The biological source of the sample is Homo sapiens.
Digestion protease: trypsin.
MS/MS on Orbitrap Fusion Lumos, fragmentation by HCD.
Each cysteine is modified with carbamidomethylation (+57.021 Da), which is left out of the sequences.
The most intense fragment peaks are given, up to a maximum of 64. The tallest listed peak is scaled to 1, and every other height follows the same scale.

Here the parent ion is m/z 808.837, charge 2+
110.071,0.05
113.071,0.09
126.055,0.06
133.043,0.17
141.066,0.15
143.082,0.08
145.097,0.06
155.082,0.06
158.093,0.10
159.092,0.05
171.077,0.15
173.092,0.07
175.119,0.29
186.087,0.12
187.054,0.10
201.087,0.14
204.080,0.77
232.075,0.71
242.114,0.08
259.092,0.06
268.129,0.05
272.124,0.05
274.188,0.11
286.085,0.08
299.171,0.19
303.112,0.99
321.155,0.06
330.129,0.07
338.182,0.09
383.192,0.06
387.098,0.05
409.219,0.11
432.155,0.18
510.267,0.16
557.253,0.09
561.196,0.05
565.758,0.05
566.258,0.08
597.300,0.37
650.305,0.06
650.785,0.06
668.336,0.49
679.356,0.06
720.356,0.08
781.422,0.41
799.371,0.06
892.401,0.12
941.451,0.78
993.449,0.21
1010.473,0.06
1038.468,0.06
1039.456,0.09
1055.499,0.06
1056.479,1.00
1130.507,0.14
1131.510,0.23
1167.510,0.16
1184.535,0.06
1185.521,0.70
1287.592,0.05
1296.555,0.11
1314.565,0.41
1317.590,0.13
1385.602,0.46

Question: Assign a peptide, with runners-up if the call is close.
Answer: {"CAAEEN[Deamidated]CLASTAYR": "99%"}

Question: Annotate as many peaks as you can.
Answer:
175.12  y1
338.18  y2
409.22  y3
510.27  y4
597.30  y5
668.34  y6
781.42  y7
941.45  y8
1056.48  y9
1185.52  y10
1314.57  y11
1385.60  y12
232.08  b2
303.11  b3
432.16  b4
561.20  b5
158.09  y1-NH3
321.16  y2-NH3
1038.47  y9-H2O
1039.46  y9-NH3
1167.51  y10-H2O
1296.56  y11-H2O
133.04  a1
204.08  a2
143.08  int(AA)
145.10  int(TA-CO)
155.08  int(TA-H2O)
173.09  int(TA)
201.09  int(AE)
259.09  int(EE)
272.12  int(AAE)
330.13  int(AEE)

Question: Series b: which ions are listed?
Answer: b2, b3, b4 and b5.

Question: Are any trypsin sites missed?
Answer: Count: 0.

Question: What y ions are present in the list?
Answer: y1, y2, y3, y4, y5, y6, y7, y8, y9, y10, y11 and y12.

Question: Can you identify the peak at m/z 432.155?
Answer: Peak m/z 432.155 -> b4: the first 4 residues (CAAE), charge 1+.